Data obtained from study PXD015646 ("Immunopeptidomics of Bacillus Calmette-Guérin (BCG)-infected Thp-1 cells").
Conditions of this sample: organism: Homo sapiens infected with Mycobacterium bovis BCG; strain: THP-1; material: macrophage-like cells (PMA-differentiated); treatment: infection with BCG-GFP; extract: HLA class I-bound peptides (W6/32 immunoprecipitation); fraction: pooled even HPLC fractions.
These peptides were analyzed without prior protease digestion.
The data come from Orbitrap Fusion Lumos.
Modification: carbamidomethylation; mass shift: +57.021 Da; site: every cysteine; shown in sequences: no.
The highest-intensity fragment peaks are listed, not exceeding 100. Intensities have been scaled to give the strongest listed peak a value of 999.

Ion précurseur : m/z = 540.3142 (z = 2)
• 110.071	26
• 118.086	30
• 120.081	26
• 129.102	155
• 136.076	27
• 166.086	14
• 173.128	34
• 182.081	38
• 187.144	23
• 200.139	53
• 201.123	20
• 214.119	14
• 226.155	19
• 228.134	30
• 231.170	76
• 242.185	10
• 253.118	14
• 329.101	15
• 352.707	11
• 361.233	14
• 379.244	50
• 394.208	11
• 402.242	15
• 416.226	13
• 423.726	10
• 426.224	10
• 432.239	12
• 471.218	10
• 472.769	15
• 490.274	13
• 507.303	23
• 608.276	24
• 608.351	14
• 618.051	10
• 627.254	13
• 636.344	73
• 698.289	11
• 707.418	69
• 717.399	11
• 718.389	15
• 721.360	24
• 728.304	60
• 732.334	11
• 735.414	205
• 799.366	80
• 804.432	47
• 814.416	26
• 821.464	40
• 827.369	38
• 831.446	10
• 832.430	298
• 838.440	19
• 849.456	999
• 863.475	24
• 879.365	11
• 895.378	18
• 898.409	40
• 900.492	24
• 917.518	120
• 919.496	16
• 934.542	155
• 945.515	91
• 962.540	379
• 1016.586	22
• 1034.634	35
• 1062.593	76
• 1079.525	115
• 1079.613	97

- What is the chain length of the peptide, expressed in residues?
  A total of 9 residues.

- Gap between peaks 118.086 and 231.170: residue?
  A residue mass of 113.084, that of leucine or isoleucine (L/I), matches the observed gap of 113.084.

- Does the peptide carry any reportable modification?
  No reportable modification.

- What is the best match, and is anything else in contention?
  KLHQEVNLV
Match probability: 99%

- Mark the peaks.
  110.071 immonium H
118.086 y1
200.139 int(NL-CO)
214.119 int(VN)
228.134 int(NL)
231.170 y2
242.185 b2
361.233 b3-H2O
379.244 b3
416.226 b7-H2O^2
471.218 int(QEVN)
472.769 b8-H2O^2
490.274 b4-NH3
507.303 b4
608.351 a5
636.344 b5
707.418 a6
717.399 b6-H2O
718.389 b6-NH3
735.414 b6
821.464 a7
831.446 b7-H2O
832.430 b7-NH3
838.440 y7
849.456 b7
934.542 a8
945.515 b8-NH3
962.540 b8
1079.613 prec